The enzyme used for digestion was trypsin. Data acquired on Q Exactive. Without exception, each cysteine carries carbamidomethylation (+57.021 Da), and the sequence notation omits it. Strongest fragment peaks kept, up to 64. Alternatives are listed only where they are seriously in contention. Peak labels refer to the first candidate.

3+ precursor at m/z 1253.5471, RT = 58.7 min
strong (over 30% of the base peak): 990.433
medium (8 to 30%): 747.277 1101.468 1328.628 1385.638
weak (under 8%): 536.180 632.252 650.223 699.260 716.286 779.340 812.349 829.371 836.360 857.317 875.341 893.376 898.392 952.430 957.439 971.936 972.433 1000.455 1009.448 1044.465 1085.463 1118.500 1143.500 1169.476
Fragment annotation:
| m/z | ion |
|---|---|
| 990.43 | y9 |
| 1101.47 | y10-NH3 |
| 1385.64 | y13 |
| 1328.63 | y12 |
| 836.36 | y7 |
| 779.34 | y6 |
| 812.35 | b8-NH3 |
| 972.43 | y9-H2O |
| 893.38 | y8 |
| 536.18 | internal PCYD |
| 829.37 | b8 |
| 957.44 | b9 |
| 1118.50 | y10 |
| 716.29 | b7 |
| 1044.47 | b10 |
| 699.26 | b7-NH3 |
| 632.25 | internal PGGPCY |
Putative peptide: NNAEDTALQSALDWACGPGGANCGPIQPGGPCYDPK - fairly confident
Elemental formula: C157H236N46O56S3; Monoisotopic mass: 3757.6195 Da; Error: -0.0 ppm; Bond coverage: 11 of 35; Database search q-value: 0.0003; Order not fixed by the main ion series: N1-A7, A11-C23, P25-I26, P31-K36